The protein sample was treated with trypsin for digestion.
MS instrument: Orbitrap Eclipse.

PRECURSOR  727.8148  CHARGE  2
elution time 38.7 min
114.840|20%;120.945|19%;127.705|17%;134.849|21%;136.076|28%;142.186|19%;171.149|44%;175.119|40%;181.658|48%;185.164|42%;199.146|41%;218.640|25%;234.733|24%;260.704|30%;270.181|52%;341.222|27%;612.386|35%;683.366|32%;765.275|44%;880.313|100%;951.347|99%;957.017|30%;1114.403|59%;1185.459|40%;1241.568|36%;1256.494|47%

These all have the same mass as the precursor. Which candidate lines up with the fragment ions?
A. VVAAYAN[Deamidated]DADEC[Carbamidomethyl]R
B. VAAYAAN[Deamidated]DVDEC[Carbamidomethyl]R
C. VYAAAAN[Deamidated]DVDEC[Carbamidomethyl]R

A; VVAAYAN[Deamidated]DADEC[Carbamidomethyl]R.

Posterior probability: 0.98
Fragment matches:
* 136.076 = Y immonium
* 171.149 = a_2
* 175.119 = y_1
* 199.146 = b_2
* 270.181 = b_3
* 341.222 = b_4
* 765.275 = y_6
* 880.313 = y_7
* 951.347 = y_8
* 1114.403 = y_9
* 1185.459 = y_10
* 1256.494 = y_11